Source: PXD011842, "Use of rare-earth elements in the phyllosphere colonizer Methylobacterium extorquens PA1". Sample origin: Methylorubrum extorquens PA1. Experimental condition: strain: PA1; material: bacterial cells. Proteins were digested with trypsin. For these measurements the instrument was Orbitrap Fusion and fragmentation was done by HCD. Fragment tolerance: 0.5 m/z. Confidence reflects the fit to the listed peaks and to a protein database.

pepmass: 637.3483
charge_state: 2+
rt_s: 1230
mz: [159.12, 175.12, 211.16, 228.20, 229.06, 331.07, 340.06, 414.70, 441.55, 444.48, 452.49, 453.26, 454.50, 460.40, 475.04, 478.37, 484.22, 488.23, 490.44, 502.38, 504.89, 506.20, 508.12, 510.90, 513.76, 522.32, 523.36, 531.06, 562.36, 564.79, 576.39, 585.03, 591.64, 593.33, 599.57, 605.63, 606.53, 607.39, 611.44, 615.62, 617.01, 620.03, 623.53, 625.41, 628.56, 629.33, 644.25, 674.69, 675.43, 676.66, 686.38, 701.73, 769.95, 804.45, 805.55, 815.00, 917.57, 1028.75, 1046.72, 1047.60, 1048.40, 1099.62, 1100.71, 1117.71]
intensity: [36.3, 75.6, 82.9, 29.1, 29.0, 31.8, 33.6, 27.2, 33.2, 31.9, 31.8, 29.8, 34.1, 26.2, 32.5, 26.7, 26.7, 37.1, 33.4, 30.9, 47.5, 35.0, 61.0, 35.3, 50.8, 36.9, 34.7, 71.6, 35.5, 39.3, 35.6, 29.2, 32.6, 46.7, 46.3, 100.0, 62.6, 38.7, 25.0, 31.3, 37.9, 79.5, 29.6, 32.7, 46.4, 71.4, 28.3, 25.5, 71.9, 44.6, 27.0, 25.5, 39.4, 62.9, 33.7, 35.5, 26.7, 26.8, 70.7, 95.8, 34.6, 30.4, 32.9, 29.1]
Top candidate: AREIELSQTAR, probability 99%
Elemental formula: C52H92N18O19
Backbone bonds with an ion: 6 of 10
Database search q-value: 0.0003
Source protein: Large ribosomal subunit protein bL28 (rpmB, A9W6T5)
Location: 72-82
Taxon: Methylorubrum extorquens
Measured neutral mass: 1272.682 Da
Peak assignments: 175.12 -> y1 | 562.36 -> y5 | 675.43 -> y6 | 804.45 -> y7 | 917.57 -> y8 | 1046.72 -> y9 | 228.20 -> b2 | 1099.62 -> b10 | 211.16 -> b2-NH3 | 628.56 -> p-H2O++ | 805.55 -> y7 M+1